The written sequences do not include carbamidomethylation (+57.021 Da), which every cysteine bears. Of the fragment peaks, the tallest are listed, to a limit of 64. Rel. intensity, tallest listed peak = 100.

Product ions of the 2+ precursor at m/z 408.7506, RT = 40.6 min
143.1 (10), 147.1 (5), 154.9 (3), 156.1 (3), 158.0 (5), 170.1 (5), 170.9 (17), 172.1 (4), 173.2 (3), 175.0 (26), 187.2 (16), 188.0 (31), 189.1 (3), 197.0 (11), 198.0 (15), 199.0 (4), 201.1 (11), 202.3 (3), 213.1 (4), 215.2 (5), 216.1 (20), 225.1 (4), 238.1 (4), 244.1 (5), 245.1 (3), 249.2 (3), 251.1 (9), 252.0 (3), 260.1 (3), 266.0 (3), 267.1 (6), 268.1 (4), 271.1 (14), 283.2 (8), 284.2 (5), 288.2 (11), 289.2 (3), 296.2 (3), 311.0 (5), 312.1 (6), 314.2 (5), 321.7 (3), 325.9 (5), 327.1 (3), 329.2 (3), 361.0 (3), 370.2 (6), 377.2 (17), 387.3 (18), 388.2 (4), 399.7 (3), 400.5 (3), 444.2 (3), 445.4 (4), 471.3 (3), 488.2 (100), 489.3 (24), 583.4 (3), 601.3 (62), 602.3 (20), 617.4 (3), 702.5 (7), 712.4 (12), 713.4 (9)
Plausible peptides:
1) NTITVLR 99%
PTMs: none
Formula: C35H65N11O11
Calculated monoisotopic mass: 815.4865 Da
Precursor error: +0.2 ppm
Intensity explained: 60%
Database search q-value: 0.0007
Source protein: Creatinase (HMPREF0389_01538, D6GTU9)
Organism: Filifactor alocis
Neutral mass: 815.487 Da
Order not shown by the fragments: none
Labelled peaks:
175.0,y1
288.2,y2
387.3,y3
488.2,y4
601.3,y5
702.5,y6
216.1,b2
329.2,b3
271.1,y2-NH3
370.2,y3-NH3
471.3,y4-NH3
583.4,y5-H2O
198.0,b2-H2O
312.1,b3-NH3
188.0,a2
388.2,y3 iso1
489.3,y4 iso1
602.3,y5 iso1

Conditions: Origin (species): Filifactor alocis. The study compares the whole proteomes of a Filifactor alocis reference strain and nine clinical oral isolates by label-free quantification, in triplicate cultures per strain. Strains carrying the RTX toxin gene ftxA are compared with strains lacking it. Sample details: material: cells; medium: fastidious anaerobe agar; time: 3 days; extract: tryptic digest (PreOmics iST). Protease for the digest: trypsin. Measured on Orbitrap Fusion (HCD). Fragment m/z values are accurate only to about 0.5.